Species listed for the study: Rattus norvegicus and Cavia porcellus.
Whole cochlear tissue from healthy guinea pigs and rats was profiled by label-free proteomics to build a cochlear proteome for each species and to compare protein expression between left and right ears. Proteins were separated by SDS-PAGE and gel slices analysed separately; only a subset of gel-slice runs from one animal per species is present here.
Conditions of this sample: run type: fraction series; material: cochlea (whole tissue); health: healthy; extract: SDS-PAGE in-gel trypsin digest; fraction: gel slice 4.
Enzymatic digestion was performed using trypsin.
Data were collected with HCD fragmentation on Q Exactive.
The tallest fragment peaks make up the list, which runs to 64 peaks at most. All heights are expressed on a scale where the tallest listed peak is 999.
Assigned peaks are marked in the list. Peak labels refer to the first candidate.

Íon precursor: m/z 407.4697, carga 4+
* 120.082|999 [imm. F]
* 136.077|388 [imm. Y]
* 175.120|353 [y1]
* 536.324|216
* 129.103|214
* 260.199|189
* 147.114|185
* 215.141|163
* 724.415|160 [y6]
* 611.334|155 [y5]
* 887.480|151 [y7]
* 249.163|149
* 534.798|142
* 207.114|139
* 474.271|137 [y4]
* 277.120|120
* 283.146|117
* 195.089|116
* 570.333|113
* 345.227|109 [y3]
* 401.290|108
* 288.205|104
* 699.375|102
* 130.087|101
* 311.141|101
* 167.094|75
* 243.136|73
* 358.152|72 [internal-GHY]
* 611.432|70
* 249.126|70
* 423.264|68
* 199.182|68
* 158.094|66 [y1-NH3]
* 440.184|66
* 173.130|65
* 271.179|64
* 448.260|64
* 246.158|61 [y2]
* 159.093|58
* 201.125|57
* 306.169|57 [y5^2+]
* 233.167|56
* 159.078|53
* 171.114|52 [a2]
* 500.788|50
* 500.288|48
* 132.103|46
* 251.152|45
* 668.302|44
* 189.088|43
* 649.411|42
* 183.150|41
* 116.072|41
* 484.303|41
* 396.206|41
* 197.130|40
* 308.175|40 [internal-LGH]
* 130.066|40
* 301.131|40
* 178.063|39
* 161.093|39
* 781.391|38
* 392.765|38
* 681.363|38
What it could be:
- PTSFLGHYLHEVAR | 99%
Mods: none
Molecular formula: C75H111N21O20
Calculated mass: 1625.8314 Da
Error: +11.2 ppm
Explained intensity: 41%
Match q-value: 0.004
Organism: Rattus norvegicus
Termini: one end was not made by the enzyme